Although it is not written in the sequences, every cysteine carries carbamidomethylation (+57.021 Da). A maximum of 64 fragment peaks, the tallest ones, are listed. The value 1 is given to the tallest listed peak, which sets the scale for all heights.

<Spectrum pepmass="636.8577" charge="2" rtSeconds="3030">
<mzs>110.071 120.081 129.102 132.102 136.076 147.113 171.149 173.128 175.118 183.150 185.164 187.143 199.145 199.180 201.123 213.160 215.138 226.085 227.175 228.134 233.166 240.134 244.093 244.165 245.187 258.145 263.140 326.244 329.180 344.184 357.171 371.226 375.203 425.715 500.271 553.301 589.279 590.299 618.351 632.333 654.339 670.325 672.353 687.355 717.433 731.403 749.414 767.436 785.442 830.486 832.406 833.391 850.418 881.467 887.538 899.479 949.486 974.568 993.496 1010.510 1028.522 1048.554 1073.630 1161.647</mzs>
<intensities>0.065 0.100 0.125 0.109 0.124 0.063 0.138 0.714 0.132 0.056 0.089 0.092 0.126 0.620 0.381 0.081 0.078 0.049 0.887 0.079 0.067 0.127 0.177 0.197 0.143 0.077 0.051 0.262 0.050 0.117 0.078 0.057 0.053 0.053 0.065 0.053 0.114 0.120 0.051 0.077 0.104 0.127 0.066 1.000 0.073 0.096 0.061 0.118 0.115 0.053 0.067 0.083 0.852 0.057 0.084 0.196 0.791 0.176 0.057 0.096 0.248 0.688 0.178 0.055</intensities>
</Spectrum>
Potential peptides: {"EKLEATINELI": "90%"}
Molecular formula: C56H97N13O20; Share of listed intensity explained: 22%; Backbone bonds with an ion: 8 of 10; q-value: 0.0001; Protein: Thioredoxin (TXN, O97680); Position in protein: 95-105; Species: Bos taurus
Ions assigned:
132.102 y1
245.187 y2
258.145 b2
371.226 b3
500.271 b4
672.353 b6
785.442 b7
899.479 b8
1028.522 b9
227.175 y2-H2O
240.134 b2-H2O
553.301 b5-H2O
654.339 b6-H2O
767.436 b7-H2O
881.467 b8-H2O
1010.510 b9-H2O

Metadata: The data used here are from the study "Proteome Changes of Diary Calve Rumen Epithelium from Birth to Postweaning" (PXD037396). Taxonomy: Bos taurus. Rumen epithelium ground in liquid nitrogen, lysed in urea buffer, reduced, alkylated, acetone precipitated, trypsin digested and C18 desalted. Label-free nanoLC-MS/MS on a C18 column with a Q Exactive HF, data-dependent top-40 HCD. Sample conditions: strain: Holstein; material: rumen epithelium. The proteins were cleaved with trypsin. Mass spectrometer Q Exactive HF, fragmentation HCD.